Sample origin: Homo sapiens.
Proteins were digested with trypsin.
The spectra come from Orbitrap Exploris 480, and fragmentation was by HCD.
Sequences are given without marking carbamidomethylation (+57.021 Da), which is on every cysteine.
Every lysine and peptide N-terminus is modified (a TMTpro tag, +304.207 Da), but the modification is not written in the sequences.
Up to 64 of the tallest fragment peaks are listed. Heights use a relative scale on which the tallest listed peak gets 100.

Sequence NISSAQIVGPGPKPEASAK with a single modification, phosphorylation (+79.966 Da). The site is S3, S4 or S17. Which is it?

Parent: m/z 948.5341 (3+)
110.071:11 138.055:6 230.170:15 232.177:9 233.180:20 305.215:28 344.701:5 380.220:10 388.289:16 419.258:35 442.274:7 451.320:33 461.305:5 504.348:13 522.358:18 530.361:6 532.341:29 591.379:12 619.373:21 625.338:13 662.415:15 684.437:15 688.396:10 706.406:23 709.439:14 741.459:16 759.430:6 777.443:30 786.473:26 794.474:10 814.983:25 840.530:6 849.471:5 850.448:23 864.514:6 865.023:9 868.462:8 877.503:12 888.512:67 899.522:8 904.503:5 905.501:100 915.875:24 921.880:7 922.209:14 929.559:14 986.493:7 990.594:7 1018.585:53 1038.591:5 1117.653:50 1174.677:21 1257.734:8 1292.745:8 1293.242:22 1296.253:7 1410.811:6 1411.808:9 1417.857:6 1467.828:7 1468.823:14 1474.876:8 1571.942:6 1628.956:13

The peptide is NISSAQIVGPGPKPEAS(ph)AK, with the modification on S17. Localization to S17 is in line with b6 at 905.501, b7 at 1018.585 and b8 at 1117.653; localization to S4 is not. S17 accounts for b6 at 905.501, b7 at 1018.585 and b8 at 1117.653, which S3 cannot do.

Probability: 0.99
Matched peaks: y1 at 451.32; y2 at 522.36; y6 at 986.49; b1 at 419.26; b2 at 532.34; b3 at 619.37; b4 at 706.41; b5 at 777.44; b6 at 905.50; b7 at 1018.59; b8 at 1117.65; b9 at 1174.68; b13 2+ at 929.56; y4-H3PO4 at 662.42; y6-H3PO4 at 888.51; y8-H3PO4 at 1417.86; y8-H3PO4 2+ at 709.44; y9-H3PO4 at 1474.88; y10-H3PO4 at 1571.94; y10-H3PO4 2+ at 786.47; y11-H3PO4 at 1628.96; y11-H3PO4 2+ at 814.98; y12-H3PO4 2+ at 864.51; y12-H2O 2+ at 904.50; b4-H2O at 688.40; b5-H2O at 759.43; a2 at 504.35; a3 at 591.38; a6 at 877.50; a7 at 990.59; precursor-H3PO4 3+ at 915.88; internal-PK at 530.36; internal-PGPK at 684.44; intact tag at 305.22; y12-H3PO4 2+ 13C at 865.02